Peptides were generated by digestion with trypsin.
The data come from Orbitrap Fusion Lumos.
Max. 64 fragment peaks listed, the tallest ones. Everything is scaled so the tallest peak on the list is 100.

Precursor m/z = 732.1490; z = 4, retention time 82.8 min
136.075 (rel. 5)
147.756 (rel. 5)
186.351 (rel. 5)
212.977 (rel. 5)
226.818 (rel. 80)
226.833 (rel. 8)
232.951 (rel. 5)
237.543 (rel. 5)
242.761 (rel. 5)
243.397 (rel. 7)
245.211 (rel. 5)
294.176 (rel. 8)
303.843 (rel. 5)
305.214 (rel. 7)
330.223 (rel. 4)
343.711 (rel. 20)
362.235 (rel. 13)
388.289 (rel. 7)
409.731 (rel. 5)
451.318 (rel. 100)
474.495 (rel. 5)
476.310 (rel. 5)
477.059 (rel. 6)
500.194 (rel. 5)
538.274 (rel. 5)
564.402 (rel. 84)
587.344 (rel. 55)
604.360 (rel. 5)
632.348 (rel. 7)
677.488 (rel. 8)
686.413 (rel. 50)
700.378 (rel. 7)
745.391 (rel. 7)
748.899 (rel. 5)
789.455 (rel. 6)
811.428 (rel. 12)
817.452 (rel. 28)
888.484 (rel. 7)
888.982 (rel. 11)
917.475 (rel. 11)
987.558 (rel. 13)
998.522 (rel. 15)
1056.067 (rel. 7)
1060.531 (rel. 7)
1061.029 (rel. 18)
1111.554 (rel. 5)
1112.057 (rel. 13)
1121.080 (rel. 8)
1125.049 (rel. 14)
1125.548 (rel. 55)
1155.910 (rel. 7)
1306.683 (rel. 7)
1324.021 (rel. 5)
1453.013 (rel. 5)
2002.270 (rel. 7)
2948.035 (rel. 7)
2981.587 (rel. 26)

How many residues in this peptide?
It has 20 residues.

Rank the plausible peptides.
1) (tmtpro)-GPQVMLGYWQRPDATDEIIK(tmtpro), probability 99%

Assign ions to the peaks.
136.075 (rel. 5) imm Y
147.756 (rel. 5) none
186.351 (rel. 5) none
212.977 (rel. 5) none
226.818 (rel. 80) none
226.833 (rel. 8) none
232.951 (rel. 5) none
237.543 (rel. 5) none
242.761 (rel. 5) none
243.397 (rel. 7) none
245.211 (rel. 5) none
294.176 (rel. 8) none
303.843 (rel. 5) none
305.214 (rel. 7) intact tag
330.223 (rel. 4) none
343.711 (rel. 20) none
362.235 (rel. 13) b1
388.289 (rel. 7) none
409.731 (rel. 5) none
451.318 (rel. 100) y1
474.495 (rel. 5) none
476.310 (rel. 5) none
477.059 (rel. 6) none
500.194 (rel. 5) PDATD internal
538.274 (rel. 5) none
564.402 (rel. 84) y2
587.344 (rel. 55) b3
604.360 (rel. 5) none
632.348 (rel. 7) none
677.488 (rel. 8) y3
686.413 (rel. 50) b4
700.378 (rel. 7) none
745.391 (rel. 7) none
748.899 (rel. 5) none
789.455 (rel. 6) a5
811.428 (rel. 12) none
817.452 (rel. 28) b5
888.484 (rel. 7) y12^2
888.982 (rel. 11) y12^2 M+1
917.475 (rel. 11) none
987.558 (rel. 13) b7
998.522 (rel. 15) y14^2
1056.067 (rel. 7) none
1060.531 (rel. 7) b16^2
1061.029 (rel. 18) b16^2 M+1
1111.554 (rel. 5) none
1112.057 (rel. 13) none
1121.080 (rel. 8) none
1125.049 (rel. 14) b17^2
1125.548 (rel. 55) none
1155.910 (rel. 7) none
1306.683 (rel. 7) none
1324.021 (rel. 5) none
1453.013 (rel. 5) none
2002.270 (rel. 7) none
2948.035 (rel. 7) none
2981.587 (rel. 26) none

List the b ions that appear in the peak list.
b1, b3, b4, b5, b7, b16 and b17.

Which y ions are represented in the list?
y1, y2, y3, y12 and y14.